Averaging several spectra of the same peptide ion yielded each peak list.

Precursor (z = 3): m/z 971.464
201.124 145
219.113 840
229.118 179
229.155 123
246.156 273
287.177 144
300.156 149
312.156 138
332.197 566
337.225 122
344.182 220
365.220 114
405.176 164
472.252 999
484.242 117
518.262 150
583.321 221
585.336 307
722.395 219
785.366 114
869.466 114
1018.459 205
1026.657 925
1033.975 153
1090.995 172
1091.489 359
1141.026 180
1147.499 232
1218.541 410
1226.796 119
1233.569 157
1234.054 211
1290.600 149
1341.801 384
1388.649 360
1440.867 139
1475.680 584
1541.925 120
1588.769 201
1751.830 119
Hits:
1. FAIIDAVNGEEYLSGLAEC[+47.9847]FHLPEAR: probable, 90%
PTMs: trioxidation on C19 | Share of listed intensity explained: 33% | Cleavages seen: 7 of 25 | From protein: Acetate kinase (ackA, P0A6A3) | Position in protein: 18-43 | Stretches of unproven order: F1-A2, I4-C19, P23-E24, A25-R26
Assigned peaks:
- b2, 219.113
- y2, 246.156
- internal IDA, 300.156
- b3, 332.197
- y4, 472.252
- y5, 585.336
- y6, 722.395
- y7, 869.466

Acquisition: Material from Escherichia coli was analysed. Fragmentation used: HCD.